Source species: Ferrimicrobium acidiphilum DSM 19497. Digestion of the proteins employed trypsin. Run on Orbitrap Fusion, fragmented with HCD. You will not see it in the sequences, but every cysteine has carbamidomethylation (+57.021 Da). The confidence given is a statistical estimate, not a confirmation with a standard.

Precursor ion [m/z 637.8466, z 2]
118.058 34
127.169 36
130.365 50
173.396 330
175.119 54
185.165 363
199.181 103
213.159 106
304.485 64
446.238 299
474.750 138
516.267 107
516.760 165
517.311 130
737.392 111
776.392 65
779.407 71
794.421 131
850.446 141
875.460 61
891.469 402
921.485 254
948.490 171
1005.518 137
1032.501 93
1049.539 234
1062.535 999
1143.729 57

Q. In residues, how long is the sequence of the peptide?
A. The peptide is 14 residues long.

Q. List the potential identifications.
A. VIGGGPGGYSAAIR
Confidence: near certain, 99%

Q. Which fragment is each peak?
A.
1062.535 y12
891.469 y9
185.165 a2
446.238 y9²⁺
948.490 y10
474.750 y10²⁺
1005.518 y11
794.421 y8
517.311 y5
737.392 y7
213.159 b2
175.119 y1

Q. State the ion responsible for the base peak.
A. Assignment for m/z 1062.535: y12, i.e. the last 12 residues (GGGPGGYSAAIR), charge 1+.

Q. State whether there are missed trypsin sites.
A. Zero.